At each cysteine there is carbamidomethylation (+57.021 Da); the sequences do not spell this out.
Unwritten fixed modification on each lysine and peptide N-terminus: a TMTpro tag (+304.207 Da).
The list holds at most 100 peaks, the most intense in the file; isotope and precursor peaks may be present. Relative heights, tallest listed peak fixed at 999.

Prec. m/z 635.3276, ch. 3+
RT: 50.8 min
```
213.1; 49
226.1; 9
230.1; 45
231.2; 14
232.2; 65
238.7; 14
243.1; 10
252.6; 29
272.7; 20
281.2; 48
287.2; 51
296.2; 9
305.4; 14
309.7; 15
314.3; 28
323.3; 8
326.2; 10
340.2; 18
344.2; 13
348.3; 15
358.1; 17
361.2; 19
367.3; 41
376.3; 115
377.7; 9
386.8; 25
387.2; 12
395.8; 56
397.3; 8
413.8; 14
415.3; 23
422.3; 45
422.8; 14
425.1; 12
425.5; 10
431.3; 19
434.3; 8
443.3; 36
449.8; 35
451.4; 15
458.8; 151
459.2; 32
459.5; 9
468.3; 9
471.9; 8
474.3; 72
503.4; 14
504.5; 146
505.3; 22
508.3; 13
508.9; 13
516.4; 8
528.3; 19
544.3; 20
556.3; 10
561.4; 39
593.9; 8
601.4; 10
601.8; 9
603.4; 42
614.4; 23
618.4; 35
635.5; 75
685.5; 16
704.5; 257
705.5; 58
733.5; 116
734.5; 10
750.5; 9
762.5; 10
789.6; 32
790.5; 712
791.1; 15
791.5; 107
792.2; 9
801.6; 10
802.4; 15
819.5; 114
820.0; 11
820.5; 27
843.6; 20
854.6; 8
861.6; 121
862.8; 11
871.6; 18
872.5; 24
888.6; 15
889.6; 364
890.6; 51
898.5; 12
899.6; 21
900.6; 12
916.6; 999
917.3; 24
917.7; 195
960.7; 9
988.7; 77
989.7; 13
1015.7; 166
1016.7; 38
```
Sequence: AQGGDGVVPDTELEGR
Estimated confidence: 99%
Formula: C73[13C]7H131N21[15N]2O30; Monoisotopic mass: 1902.9608 Da; Cleavages seen: 13 of 15; Protein: Laminin subunit gamma-2 (LAMC2, Q13753); Neutral mass: 1902.961 Da; Order not fixed by the main ion series: L13-E14, G15-R16
Annotated peaks:
232.2  y2
376.3  b1
458.8  y8 2+
474.3  y4
504.5  b2
505.3  b2 isotope
561.4  b3
603.4  y5
618.4  b4
704.5  y6
705.5  y6 isotope
733.5  b5
734.5  b5 isotope
790.5  b6
819.5  y7
861.6  a7
889.6  b7
890.6  b7 isotope
899.6  y8-NH3
900.6  y8-NH3 isotope
916.6  y8
988.7  b8
989.7  b8 isotope
1015.7  y9
1016.7  y9 isotope

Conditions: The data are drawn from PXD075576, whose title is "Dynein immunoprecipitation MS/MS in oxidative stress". The sample was taken from Homo sapiens. Cleavage enzyme: trypsin. The peptide ions were fragmented by HCD; the mass spectrometer was Orbitrap Eclipse. Fragment masses are of low resolution, good to about 0.5 m/z.